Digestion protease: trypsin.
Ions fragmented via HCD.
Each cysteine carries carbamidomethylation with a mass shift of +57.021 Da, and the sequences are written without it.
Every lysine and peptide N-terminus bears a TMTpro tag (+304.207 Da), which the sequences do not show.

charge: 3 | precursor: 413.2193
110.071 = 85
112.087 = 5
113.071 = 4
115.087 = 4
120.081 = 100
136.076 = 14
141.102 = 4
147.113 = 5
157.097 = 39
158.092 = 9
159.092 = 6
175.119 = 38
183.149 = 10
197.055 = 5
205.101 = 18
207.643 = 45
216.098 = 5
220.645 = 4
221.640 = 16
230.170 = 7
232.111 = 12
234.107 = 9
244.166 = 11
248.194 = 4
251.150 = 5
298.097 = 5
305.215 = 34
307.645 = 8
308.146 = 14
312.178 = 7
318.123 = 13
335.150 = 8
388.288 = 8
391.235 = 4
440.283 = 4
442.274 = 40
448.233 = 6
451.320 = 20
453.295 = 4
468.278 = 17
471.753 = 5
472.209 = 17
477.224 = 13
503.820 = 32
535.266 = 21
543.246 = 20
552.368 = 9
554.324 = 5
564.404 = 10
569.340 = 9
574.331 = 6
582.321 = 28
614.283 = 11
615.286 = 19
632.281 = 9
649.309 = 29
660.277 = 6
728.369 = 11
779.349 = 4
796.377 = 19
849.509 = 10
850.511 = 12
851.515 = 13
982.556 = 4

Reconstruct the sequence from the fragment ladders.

With m/z 413.2193 and charge 3+, the precursor has a neutral mass of 1236.636 Da.

y series (read from the C-terminus; start 19.018, water plus a proton):
y1 175.119: +156.101 = R
y2 312.178: +137.059 = H
y3 472.209: +160.031 = C(+57.02)
y4 543.246: +71.037 = A
Difference between MH+ and the last y ion: 694.40 = a gap, left open

With a proton (1.007) as the starting point, the b ladder from the N-terminus reads:
b1 468.278: +467.271 = Y with the terminal +304.21
b2 582.321: +114.043 = N

Given the precursor mass, the b ion at 582.321 and the y ion at 543.246 break bonds that are 113.08 apart: L/I

Spectrum assigned to YNLACHR (calc. 1236.636 Da). Telling L from I takes more than these masses.

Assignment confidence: high, 95%
Peak labels:
immonium H: 110.071
immonium R-NH3: 112.087
immonium Y: 136.076
y1-NH3: 158.092
y1: 175.119
whole tag: 305.215
y2: 312.178
a1: 440.283
b1: 468.278
y3: 472.209
y4: 543.246
a2: 554.324
b2: 582.321